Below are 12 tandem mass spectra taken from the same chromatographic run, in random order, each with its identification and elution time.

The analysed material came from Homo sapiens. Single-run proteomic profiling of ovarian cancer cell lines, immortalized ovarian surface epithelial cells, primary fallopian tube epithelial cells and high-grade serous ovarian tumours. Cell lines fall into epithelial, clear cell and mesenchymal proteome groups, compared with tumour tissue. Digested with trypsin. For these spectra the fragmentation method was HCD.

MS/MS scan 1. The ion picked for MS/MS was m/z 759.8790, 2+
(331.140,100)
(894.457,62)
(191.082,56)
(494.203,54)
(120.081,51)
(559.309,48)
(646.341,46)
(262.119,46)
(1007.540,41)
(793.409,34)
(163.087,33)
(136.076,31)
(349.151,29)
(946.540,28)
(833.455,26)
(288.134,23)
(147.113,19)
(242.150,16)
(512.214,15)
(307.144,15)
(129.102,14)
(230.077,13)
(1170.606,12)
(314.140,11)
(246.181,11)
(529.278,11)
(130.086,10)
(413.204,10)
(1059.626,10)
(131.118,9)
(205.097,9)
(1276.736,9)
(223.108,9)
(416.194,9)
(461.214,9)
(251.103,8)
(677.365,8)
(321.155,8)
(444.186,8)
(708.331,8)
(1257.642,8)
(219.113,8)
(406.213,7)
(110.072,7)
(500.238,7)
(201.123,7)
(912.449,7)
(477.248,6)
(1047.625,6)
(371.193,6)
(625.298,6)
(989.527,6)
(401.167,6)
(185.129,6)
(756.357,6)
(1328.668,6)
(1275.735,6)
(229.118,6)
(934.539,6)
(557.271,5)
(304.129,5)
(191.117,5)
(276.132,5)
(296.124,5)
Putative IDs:
1. (carb)-FASYLTFSPSEVK, secure, 99%
Labelled peaks:
- 331.140: b(3)-H2O
- 894.457: y(8)
- 191.082: b(1)
- 494.203: b(4)-H2O
- 120.081: imm F
- 559.309: y(5)
- 646.341: y(6)
- 262.119: b(2)
- 1007.540: y(9)
- 793.409: y(7)
- 163.087: a(1)
- 136.076: imm Y
- 349.151: b(3)
- 147.113: y(1)
- 512.214: b(4)
- 129.102: y(1)-H2O
- 1170.606: y(10)
- 246.181: y(2)
- 130.086: y(1)-NH3
- 413.204: internal PSEV
- 223.108: internal SY-CO
- 251.103: internal SY
- 321.155: a(3)
- 708.331: b(6)-H2O
- 1257.642: y(11)
- 201.123: internal EV-CO
- 625.298: b(5)
- 989.527: y(9)-H2O
- 401.167: internal SPSE
- 1328.668: y(12)
- 229.118: internal EV
Eluted at 241.1 min

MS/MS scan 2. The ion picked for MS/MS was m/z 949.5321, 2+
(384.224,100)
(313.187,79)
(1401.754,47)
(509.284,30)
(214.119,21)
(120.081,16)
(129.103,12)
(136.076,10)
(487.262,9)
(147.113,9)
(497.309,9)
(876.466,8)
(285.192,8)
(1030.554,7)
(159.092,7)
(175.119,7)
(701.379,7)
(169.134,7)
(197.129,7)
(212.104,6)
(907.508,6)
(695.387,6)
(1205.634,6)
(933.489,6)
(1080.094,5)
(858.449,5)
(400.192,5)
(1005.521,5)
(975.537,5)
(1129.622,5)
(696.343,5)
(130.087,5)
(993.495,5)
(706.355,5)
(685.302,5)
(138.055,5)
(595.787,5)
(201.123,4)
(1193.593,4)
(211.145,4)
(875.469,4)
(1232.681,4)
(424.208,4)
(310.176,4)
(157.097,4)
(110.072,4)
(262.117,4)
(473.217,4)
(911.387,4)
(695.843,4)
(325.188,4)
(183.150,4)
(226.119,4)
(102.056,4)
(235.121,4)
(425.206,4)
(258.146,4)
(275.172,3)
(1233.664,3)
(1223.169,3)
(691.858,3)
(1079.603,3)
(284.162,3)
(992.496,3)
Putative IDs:
1. (carb)-GLVAIPVSIFYSVPHQK, secure, 99%
Labelled peaks:
- 384.224: b(4)
- 313.187: b(3)
- 1401.754: y(12)
- 509.284: y(4)
- 214.119: b(2)
- 120.081: imm F
- 129.103: y(1)-H2O
- 136.076: imm Y
- 147.113: y(1)
- 497.309: b(5)
- 285.192: a(3)
- 701.379: y(12)^2
- 169.134: internal PV-CO
- 197.129: internal PV
- 695.387: y(6)
- 1205.634: y(10)
- 858.449: y(7)
- 1005.521: y(8)
- 130.087: y(1)-NH3
- 201.123: internal SI
- 211.145: internal IP
- 110.072: imm H
- 183.150: internal IP-CO
- 235.121: internal PH
- 258.146: y(2)-NH3
- 275.172: y(2)
- 284.162: internal PVS
Eluted at 247.6 min

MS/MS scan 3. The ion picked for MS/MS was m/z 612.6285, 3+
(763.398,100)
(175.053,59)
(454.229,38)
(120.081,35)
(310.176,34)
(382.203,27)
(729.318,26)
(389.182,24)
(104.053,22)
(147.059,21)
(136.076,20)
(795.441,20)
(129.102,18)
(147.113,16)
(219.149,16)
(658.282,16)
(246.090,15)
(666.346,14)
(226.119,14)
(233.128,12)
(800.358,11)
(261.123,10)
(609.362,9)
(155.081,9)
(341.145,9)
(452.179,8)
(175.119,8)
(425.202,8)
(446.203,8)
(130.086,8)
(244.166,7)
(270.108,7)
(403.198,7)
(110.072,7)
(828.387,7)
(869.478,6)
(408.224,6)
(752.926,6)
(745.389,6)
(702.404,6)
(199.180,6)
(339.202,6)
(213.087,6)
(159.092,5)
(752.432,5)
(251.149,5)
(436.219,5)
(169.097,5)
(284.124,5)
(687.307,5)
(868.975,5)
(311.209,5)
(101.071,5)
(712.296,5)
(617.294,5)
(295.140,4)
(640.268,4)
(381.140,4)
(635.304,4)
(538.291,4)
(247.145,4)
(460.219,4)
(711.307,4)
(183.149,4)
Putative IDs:
1. (carb)-MAPYQGPDAVPGALDYK, secure, 99%
Labelled peaks:
- 763.398: y(7)
- 175.053: b(1)
- 454.229: internal PGALD
- 310.176: y(2)
- 382.203: y(7)^2
- 389.182: internal PYQ
- 104.053: imm M
- 147.059: a(1)
- 136.076: imm Y
- 129.102: y(1)-H2O
- 147.113: y(1)
- 658.282: internal PYQGPD
- 246.090: b(2)
- 666.346: y(6)
- 226.119: internal PGA
- 233.128: internal PY-CO
- 261.123: internal PY
- 155.081: internal GP
- 341.145: internal GPDA
- 425.202: y(3)
- 446.203: internal PYQG
- 130.086: y(1)-NH3
- 270.108: internal GPD
- 745.389: y(7)-H2O
- 339.202: internal PGAL
- 213.087: internal PD
- 169.097: internal AP
- 284.124: internal PDA
- 101.071: imm Q
- 617.294: internal PGALDY
- 538.291: y(4)
- 460.219: internal APYQ
Eluted at 197.7 min

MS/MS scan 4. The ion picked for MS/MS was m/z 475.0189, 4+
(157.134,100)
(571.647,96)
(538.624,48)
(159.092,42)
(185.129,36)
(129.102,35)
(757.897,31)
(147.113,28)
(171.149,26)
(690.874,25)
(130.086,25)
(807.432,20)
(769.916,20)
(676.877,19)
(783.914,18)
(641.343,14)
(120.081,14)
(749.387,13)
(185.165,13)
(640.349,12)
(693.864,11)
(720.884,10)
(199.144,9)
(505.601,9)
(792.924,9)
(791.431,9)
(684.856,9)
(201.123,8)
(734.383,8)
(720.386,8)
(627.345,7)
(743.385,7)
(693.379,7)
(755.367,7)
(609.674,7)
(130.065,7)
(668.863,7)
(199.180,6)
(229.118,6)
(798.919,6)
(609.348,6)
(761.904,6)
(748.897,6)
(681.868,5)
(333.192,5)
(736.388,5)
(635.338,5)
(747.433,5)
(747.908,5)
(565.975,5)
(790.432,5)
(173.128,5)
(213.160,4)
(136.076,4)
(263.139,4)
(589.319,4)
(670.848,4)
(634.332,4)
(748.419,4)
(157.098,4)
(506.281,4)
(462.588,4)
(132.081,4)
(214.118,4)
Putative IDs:
1. ALVVEMSRPRPLNTWK, secure, 99%
Labelled peaks:
- 157.134: a(2)
- 571.647: y(14)^3
- 538.624: y(13)^3
- 159.092: imm W
- 185.129: b(2)
- 129.102: y(1)-H2O
- 757.897: y(12)^2
- 147.113: y(1)
- 171.149: internal VV-CO
- 130.086: y(1)-NH3
- 807.432: y(13)^2
- 749.387: y(12)-NH3^2
- 185.165: internal LV-CO
- 199.144: internal VV
- 505.601: y(12)^3
- 201.123: internal VE-CO
- 693.379: y(11)^2
- 229.118: internal VE
- 798.919: y(13)-NH3^2
- 609.348: y(15)^3
- 748.897: y(12)-H2O^2
- 333.192: y(2)
- 213.160: internal LV
- 462.588: y(11)^3
Eluted at 141.4 min

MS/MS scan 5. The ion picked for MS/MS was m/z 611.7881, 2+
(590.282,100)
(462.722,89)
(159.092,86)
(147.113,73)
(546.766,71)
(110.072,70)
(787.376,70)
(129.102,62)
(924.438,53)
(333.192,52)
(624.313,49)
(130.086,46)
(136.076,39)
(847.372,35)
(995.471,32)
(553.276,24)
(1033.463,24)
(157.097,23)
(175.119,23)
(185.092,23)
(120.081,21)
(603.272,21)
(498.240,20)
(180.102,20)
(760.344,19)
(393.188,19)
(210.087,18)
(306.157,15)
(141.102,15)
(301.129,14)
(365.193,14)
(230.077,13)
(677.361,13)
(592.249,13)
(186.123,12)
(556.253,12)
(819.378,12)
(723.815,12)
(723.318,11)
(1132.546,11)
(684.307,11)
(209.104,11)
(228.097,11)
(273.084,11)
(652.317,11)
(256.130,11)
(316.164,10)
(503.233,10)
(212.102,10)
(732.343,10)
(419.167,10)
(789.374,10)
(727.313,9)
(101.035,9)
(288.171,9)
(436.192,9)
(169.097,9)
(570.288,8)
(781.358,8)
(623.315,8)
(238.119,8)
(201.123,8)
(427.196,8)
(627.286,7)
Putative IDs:
1. (carb)-SPAHYAGYWK, secure, 99%
Labelled peaks:
- 462.722: y(7)^2
- 159.092: imm W
- 147.113: y(1)
- 546.766: y(9)^2
- 110.072: imm H
- 787.376: y(6)
- 129.102: y(1)-H2O
- 924.438: y(7)
- 333.192: y(2)
- 624.313: y(5)
- 130.086: y(1)-NH3
- 136.076: imm Y
- 995.471: y(8)
- 553.276: y(4)
- 603.272: parent-NH3^2
- 498.240: y(8)^2
- 210.087: b(2)-H2O
- 306.157: internal PAH
- 141.102: internal PA-CO
- 301.129: internal HY
- 209.104: internal AH
- 228.097: b(2)
- 316.164: y(2)-NH3
- 727.313: b(7)
- 436.192: b(4)
- 169.097: internal PA
Eluted at 114.8 min

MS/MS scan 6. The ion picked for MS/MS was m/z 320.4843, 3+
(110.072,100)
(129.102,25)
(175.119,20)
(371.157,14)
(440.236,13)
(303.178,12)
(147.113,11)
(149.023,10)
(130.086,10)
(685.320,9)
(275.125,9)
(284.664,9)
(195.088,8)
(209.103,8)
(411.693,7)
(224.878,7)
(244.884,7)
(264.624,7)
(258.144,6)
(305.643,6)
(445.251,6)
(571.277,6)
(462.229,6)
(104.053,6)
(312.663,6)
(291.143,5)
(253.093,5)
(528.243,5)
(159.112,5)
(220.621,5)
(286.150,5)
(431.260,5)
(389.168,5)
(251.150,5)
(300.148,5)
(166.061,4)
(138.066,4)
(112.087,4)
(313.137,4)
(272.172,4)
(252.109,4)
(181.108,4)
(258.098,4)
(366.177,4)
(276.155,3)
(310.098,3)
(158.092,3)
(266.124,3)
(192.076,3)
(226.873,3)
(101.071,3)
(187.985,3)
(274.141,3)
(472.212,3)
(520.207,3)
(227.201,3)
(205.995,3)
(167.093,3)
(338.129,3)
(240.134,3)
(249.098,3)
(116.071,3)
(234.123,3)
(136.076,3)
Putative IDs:
1. HHNMHQR, secure, 99%
Labelled peaks:
- 110.072: imm H
- 175.119: y(1)
- 371.157: b(3)-H2O
- 440.236: y(3)
- 303.178: y(2)
- 685.320: y(5)
- 275.125: b(2)
- 195.088: b(3)^2
- 411.693: y(6)^2
- 571.277: y(4)
- 104.053: imm M
- 220.621: y(3)^2
- 286.150: y(2)-NH3
- 389.168: b(3)
- 138.066: b(2)^2
- 112.087: imm R-NH3
- 252.109: internal HN
- 158.092: y(1)-NH3
- 266.124: internal HQ
- 101.071: imm Q
- 520.207: b(4)
Eluted at 11.3 min

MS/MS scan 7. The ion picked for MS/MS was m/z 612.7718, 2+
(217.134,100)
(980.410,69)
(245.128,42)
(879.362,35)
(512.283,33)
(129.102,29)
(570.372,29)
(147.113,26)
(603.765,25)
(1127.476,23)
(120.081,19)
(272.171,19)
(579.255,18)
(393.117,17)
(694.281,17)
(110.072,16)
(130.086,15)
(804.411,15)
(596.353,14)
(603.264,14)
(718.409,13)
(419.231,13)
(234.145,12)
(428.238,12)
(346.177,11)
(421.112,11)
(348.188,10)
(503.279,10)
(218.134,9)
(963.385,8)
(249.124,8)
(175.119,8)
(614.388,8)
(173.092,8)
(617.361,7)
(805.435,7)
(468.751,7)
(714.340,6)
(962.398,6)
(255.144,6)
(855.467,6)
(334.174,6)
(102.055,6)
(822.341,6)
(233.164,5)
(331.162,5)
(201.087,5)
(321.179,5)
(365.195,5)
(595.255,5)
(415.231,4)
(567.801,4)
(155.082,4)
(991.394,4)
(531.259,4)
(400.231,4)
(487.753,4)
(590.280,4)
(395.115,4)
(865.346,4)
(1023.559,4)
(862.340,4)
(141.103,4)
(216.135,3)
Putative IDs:
1. PFTGQDC(cam)ANSK, secure, 99%
Labelled peaks:
- 217.134: a(2)
- 980.410: y(9)
- 245.128: b(2)
- 879.362: y(8)
- 129.102: y(1)-H2O
- 147.113: y(1)
- 603.765: parent-H2O^2
- 1127.476: y(10)
- 120.081: imm F
- 579.255: y(5)
- 694.281: y(6)
- 130.086: y(1)-NH3
- 234.145: y(2)
- 346.177: b(3)
- 348.188: y(3)
- 963.385: y(9)-NH3
- 249.124: internal FT
- 962.398: y(9)-H2O
- 822.341: y(7)
- 331.162: y(3)-NH3
- 991.394: b(9)
- 531.259: b(5)
- 862.340: y(8)-NH3
- 216.135: y(2)-H2O
Eluted at 34.5 min

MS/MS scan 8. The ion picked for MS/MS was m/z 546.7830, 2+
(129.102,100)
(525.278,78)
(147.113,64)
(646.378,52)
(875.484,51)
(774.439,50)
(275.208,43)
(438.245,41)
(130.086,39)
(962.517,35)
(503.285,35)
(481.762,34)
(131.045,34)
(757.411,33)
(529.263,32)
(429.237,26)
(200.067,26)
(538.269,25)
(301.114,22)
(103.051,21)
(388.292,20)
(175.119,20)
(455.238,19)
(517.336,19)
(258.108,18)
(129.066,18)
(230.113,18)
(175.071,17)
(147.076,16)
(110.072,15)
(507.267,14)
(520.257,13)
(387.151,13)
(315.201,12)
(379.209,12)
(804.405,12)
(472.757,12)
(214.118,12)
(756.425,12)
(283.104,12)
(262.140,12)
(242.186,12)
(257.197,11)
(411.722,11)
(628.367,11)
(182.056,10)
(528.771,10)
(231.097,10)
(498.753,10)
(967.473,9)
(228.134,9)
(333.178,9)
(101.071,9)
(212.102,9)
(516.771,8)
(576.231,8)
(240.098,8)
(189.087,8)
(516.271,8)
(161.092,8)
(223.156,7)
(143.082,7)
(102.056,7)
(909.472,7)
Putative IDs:
1. (carb)-SSTQEEIKK, secure, 99%
Labelled peaks:
- 129.102: y(1)-H2O
- 147.113: y(1)
- 646.378: y(5)
- 875.484: y(7)
- 774.439: y(6)
- 275.208: y(2)
- 438.245: y(7)^2
- 130.086: y(1)-NH3
- 962.517: y(8)
- 481.762: y(8)^2
- 131.045: b(1)
- 757.411: y(6)-NH3
- 429.237: y(7)-H2O^2
- 200.067: b(2)-H2O
- 538.269: parent-NH3^2
- 301.114: b(3)-H2O
- 103.051: a(1)
- 388.292: y(3)
- 517.336: y(4)
- 258.108: internal QE
- 230.113: internal TQ
- 387.151: internal QEE
- 379.209: y(6)-NH3^2
- 472.757: y(8)-H2O^2
- 756.425: y(6)-H2O
- 242.186: internal IK
- 257.197: y(2)-H2O
- 628.367: y(5)-H2O
- 101.071: imm Q
- 212.102: internal TQ-H2O
- 576.231: b(5)
- 240.098: internal QE-H2O
- 189.087: internal ST
- 161.092: internal ST-CO
- 102.056: imm E
Eluted at 29.9 min

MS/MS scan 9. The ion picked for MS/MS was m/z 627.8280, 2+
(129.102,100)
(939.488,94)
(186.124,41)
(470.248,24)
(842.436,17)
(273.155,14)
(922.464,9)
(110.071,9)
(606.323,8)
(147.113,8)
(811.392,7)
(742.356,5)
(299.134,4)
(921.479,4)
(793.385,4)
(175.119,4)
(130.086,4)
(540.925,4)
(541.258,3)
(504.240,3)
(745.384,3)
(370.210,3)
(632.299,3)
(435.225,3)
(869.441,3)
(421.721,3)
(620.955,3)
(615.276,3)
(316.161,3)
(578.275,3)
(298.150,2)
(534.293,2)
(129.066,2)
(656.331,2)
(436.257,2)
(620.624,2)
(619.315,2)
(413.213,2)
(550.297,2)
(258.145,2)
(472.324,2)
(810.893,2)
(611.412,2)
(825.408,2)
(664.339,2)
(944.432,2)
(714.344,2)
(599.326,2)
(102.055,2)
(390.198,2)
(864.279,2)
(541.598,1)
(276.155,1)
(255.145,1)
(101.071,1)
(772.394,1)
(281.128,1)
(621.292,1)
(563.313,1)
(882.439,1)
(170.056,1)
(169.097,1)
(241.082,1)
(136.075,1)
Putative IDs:
1. (carb)-SGKPPLQNNEK, secure, 99%
Labelled peaks:
- 129.102: y(1)-H2O
- 939.488: y(8)
- 186.124: internal GK
- 470.248: y(8)^2
- 842.436: y(7)
- 922.464: y(8)-NH3
- 606.323: b(6)-NH3
- 147.113: y(1)
- 299.134: b(3)-NH3
- 921.479: y(8)-H2O
- 130.086: y(1)-NH3
- 504.240: y(4)
- 745.384: y(6)
- 632.299: y(5)
- 421.721: y(7)^2
- 615.276: y(5)-NH3
- 316.161: b(3)
- 298.150: b(3)-H2O
- 534.293: y(9)^2
- 436.257: internal PPLQ
- 619.315: parent-NH3^2
- 413.213: b(4)
- 550.297: internal PPLQN
- 258.145: y(2)-H2O
- 825.408: y(7)-NH3
- 664.339: internal PPLQNN
- 102.055: imm E
- 390.198: y(3)
- 276.155: y(2)
- 101.071: imm Q
- 170.056: b(2)-H2O
Eluted at 36.3 min

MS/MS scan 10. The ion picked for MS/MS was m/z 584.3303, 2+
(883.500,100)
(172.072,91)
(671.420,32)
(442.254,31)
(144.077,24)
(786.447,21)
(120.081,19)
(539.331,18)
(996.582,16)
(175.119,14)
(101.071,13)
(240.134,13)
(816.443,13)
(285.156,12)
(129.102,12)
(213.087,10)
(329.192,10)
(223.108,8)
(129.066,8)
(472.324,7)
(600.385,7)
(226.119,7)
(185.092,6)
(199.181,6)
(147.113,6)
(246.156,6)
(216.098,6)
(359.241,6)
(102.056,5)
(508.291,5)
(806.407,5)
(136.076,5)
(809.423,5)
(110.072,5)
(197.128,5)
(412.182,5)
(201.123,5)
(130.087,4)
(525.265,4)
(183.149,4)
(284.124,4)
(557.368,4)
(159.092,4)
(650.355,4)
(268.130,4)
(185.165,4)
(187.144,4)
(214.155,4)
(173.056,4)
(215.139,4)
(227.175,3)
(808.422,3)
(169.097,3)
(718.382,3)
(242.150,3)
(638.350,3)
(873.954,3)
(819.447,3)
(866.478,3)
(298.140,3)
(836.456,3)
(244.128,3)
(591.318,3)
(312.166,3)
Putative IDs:
1. (carb)-QLPDAQLLAR, secure, 99%
Labelled peaks:
- 883.500: y(8)
- 172.072: b(1)
- 671.420: y(6)
- 442.254: y(8)^2
- 144.077: a(1)
- 786.447: y(7)
- 996.582: y(9)
- 175.119: y(1)
- 101.071: imm Q
- 285.156: b(2)
- 213.087: internal PD
- 472.324: y(4)
- 600.385: y(5)
- 185.092: internal PD-CO
- 199.181: internal LL-CO
- 246.156: y(2)
- 359.241: y(3)
- 809.423: b(7)
- 412.182: internal PDAQ
- 525.265: internal PDAQL
- 284.124: internal PDA
- 268.130: b(2)-NH3
- 214.155: internal QL-CO
- 227.175: internal LL
- 242.150: internal QL
- 638.350: internal PDAQLL
- 866.478: y(8)-NH3
Eluted at 181.8 min

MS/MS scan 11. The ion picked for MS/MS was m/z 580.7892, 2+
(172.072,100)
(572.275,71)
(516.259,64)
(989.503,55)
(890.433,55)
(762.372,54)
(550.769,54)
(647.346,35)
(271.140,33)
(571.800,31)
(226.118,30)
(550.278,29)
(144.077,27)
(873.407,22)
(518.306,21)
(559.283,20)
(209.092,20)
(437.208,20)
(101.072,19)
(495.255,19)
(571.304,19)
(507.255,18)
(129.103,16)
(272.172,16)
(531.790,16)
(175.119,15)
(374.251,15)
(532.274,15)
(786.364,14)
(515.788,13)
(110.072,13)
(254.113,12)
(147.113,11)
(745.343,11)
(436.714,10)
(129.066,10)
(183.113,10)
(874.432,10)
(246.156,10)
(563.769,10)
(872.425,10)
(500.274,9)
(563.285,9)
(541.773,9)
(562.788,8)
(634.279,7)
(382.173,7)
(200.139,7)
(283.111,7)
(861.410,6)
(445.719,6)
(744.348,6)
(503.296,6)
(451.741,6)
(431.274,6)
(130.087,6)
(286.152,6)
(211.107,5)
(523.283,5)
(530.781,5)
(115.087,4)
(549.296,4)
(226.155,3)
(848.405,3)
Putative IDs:
1. (carb)-QVQDESQRK, secure, 99%
Labelled peaks:
- 172.072: b(1)
- 572.275: parent-NH3^2
- 989.503: y(8)
- 890.433: y(7)
- 762.372: y(6)
- 647.346: y(5)
- 271.140: b(2)
- 144.077: a(1)
- 873.407: y(7)-NH3
- 518.306: y(4)
- 437.208: y(7)-NH3^2
- 101.072: imm Q
- 495.255: y(8)^2
- 129.103: y(1)-H2O
- 254.113: b(2)-NH3
- 147.113: y(1)
- 745.343: y(6)-NH3
- 436.714: y(7)-H2O^2
- 872.425: y(7)-H2O
- 382.173: b(3)-NH3
- 445.719: y(7)^2
- 431.274: y(3)
- 130.087: y(1)-NH3
Eluted at 23.3 min

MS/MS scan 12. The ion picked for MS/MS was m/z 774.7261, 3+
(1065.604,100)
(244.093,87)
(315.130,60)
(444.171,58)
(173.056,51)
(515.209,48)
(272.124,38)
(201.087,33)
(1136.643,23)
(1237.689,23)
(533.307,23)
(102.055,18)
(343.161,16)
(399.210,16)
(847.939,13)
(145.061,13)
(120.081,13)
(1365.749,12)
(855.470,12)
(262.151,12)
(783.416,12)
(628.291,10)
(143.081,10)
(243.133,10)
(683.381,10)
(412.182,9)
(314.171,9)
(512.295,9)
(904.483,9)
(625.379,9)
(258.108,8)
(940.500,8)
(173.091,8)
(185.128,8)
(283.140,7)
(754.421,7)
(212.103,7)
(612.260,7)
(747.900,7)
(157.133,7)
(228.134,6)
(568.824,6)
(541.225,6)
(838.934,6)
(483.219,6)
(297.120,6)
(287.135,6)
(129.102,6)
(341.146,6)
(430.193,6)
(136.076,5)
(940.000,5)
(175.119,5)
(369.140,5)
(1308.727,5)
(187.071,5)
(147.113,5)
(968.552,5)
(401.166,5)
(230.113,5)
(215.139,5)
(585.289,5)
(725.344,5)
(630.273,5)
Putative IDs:
1. (carb)-EAAEAIEAEGATAPLTELLHSR, secure, 99%
Labelled peaks:
- 1065.604: y(9)
- 244.093: b(2)
- 315.130: b(3)
- 444.171: b(4)
- 173.056: b(1)
- 515.209: b(5)
- 272.124: internal AAE
- 201.087: internal AE
- 1136.643: y(10)
- 1237.689: y(11)
- 533.307: y(9)^2
- 102.055: imm E
- 343.161: internal AAEA
- 399.210: y(3)
- 847.939: y(16)^2
- 145.061: a(1)
- 1365.749: y(13)
- 855.470: y(7)
- 262.151: y(2)
- 783.416: y(15)^2
- 628.291: b(6)
- 143.081: internal AA
- 243.133: internal IE
- 683.381: y(13)^2
- 314.171: internal EAI
- 512.295: y(4)
- 904.483: y(17)^2
- 625.379: y(5)
- 258.108: internal AEG
- 940.500: y(18)^2 M+1
- 173.091: internal AT
- 185.128: internal AI
- 754.421: y(6)
- 212.103: internal GAT-H2O
- 747.900: y(14)^2
- 157.133: internal AI-CO
- 568.824: y(10)^2
- 838.934: y(16)-H2O^2
- 297.120: b(3)-H2O
- 287.135: a(3)
- 940.000: y(18)^2
- 175.119: y(1)
- 1308.727: y(12)
- 187.071: internal EG
- 968.552: y(8)
- 230.113: internal GAT
- 215.139: internal LT
Eluted at 237.9 min